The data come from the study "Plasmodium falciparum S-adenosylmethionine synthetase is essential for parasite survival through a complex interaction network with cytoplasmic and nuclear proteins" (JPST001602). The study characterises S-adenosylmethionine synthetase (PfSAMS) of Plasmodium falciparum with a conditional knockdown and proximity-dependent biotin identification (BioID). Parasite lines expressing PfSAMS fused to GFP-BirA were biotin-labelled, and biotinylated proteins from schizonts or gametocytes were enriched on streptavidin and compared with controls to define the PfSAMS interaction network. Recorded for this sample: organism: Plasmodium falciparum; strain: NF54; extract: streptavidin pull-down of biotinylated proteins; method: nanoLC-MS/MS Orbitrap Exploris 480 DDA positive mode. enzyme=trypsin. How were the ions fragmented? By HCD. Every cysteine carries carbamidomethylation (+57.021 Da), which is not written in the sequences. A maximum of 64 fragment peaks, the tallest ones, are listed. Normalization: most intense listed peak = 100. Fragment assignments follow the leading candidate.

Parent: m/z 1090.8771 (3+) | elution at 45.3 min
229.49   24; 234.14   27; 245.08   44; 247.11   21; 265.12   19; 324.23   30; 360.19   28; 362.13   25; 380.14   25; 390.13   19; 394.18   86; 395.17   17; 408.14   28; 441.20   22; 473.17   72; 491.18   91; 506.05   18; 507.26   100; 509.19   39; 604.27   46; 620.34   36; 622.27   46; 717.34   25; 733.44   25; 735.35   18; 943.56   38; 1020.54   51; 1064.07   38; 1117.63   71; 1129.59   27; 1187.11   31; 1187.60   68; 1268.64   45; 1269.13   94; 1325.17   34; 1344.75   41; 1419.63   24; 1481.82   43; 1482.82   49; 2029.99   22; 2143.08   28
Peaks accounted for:
  234.14 y2+
  394.18 y3+
  507.26 y4+
  620.34 y5+
  733.44 y6+
  943.56 y8+
  1117.63 y10+
  1344.75 y12+
  1481.82 y13+
  1020.54 y18++
  1064.07 y19++
  1129.59 y20++
  1187.11 y21++
  1268.64 y22++
  1325.17 y23++
  245.08 b2+
  408.14 b3+
  509.19 b4+
  622.27 b5+
  735.35 b6+
  390.13 b3-H2O+
  491.18 b4-H2O+
  604.27 b5-H2O+
  717.34 b6-H2O+
  380.14 a3+
  324.23 int(PIL)
  1269.13 y22++ iso1
  1482.82 y13+ iso1
Call: EDYTLLYDMSPINYAHNISSPILIICSK
Match confidence: 0.99
PTMs: only the fixed ones
Molecular formula: C147H228N34O46S2
Theoretical neutral mass: 3269.5988 Da
Error: +3.2 ppm
Bonds covered: 18 of 27
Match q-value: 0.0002
Order not shown by the fragments: E1-D2, P11-A15, N17-I18, P21-I22, S27-K28